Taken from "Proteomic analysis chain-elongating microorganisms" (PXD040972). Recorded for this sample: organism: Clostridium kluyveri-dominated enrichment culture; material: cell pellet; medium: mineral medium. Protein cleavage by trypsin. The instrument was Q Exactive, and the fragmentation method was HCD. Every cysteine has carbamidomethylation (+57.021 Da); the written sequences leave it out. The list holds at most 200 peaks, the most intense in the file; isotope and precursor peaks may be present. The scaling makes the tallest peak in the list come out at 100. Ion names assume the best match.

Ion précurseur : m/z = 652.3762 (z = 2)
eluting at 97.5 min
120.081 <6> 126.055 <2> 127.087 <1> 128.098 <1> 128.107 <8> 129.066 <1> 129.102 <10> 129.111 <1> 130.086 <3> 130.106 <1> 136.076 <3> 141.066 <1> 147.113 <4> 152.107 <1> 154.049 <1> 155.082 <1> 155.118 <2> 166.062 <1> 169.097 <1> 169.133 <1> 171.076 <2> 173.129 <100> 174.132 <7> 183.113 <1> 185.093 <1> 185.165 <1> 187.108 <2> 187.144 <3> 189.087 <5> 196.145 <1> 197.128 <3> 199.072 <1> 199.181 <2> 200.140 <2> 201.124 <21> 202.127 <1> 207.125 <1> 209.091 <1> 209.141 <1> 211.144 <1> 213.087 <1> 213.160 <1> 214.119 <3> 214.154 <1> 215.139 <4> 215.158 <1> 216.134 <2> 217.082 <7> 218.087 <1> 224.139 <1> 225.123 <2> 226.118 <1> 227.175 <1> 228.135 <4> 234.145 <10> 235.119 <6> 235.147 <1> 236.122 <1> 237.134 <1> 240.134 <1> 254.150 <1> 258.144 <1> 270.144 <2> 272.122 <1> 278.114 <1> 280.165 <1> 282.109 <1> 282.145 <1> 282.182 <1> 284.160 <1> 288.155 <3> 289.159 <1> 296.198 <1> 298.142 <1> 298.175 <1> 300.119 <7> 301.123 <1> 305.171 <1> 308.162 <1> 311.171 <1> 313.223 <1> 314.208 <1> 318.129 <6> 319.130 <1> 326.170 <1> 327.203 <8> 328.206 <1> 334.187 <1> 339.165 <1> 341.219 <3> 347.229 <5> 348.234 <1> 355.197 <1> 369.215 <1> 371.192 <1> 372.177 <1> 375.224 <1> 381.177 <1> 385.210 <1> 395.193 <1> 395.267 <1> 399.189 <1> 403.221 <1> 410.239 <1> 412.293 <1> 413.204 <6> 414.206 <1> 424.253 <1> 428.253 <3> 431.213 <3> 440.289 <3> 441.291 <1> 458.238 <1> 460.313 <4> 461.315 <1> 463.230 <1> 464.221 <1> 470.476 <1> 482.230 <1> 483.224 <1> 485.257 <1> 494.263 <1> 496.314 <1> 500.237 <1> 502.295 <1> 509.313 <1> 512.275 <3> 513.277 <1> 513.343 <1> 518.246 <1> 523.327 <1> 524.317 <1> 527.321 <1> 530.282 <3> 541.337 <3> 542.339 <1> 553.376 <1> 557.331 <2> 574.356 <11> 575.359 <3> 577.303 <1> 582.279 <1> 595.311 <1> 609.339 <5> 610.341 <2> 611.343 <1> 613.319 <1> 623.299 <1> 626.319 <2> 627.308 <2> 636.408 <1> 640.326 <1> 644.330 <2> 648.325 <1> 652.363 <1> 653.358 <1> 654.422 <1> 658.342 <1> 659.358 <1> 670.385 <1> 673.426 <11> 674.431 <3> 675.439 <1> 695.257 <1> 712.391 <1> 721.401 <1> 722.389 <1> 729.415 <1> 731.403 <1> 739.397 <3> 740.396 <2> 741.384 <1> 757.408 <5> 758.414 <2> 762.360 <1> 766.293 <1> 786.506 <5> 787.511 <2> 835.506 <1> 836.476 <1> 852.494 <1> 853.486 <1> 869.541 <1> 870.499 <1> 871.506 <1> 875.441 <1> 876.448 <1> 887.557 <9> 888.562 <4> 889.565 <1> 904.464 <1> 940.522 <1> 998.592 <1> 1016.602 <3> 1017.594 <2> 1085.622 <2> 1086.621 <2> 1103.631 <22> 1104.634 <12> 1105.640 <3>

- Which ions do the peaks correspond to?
  129.102 y1-H2O; 130.086 y1-NH3; 130.106 y1-H2O iso1; 147.113 y1; 169.097 int VS-H2O; 173.129 a2; 174.132 a2 iso1; 183.113 b2-H2O; 185.165 int LV-CO; 187.108 int VS; 187.144 int TL-CO; 189.087 int SE-CO; 197.128 int TL-H2O; 199.072 int SE-H2O; 199.181 int LI-CO; 200.140 int NL-CO; 201.124 b2; 202.127 b2 iso1; 213.160 int LV; 214.119 int VN; 215.139 int TL; 216.134 y2-H2O; 217.082 int SE; 218.087 int SE iso1; 227.175 int LI; 228.135 int NL; 234.145 y2; 235.147 y2 iso1; 270.144 b3-H2O; 288.155 b3; 289.159 b3 iso1; 296.198 int TLV-H2O; 300.119 int SET-H2O; 301.123 int SET-H2O iso1; 314.208 int TLV; 318.129 int SET; 319.130 int SET iso1; 327.203 int LVN; 328.206 int LVN iso1; 341.219 int NLI; 347.229 y3; 348.234 y3 iso1; 399.189 b4-H2O; 428.253 int TLVN; 431.213 int SETL; 440.289 int LVNL; 441.291 int LVNL iso1; 460.313 y4; 461.315 y4 iso1; 500.237 b5-H2O; 518.246 b5; 557.331 y5-NH3; 574.356 y5; 575.359 y5 iso1; 613.319 b6-H2O; 673.426 y6; 674.431 y6 iso1; 675.439 y6 iso2; 712.391 b7-H2O; 786.506 y7; 787.511 y7 iso1; 869.541 y8-H2O; 887.557 y8; 888.562 y8 iso1; 889.565 y8 iso2; 998.592 y9-H2O; 1016.602 y9; 1085.622 y10-H2O; 1086.621 y10-H2O iso1; 1103.631 y10; 1104.634 y10 iso1; 1105.640 y10 iso2

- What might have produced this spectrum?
  TVSETLVNLISK (high)

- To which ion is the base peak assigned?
  The ion observed at m/z 173.129 is a2. It represents the first 2 residues (TV), charge 1+, minus CO.

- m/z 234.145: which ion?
  m/z: 234.145 | Ion: y2 | Description: the last 2 residues (SK), charge 1+

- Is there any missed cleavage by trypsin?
  Missed sites: 0.

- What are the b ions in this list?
  b2, b3 and b5.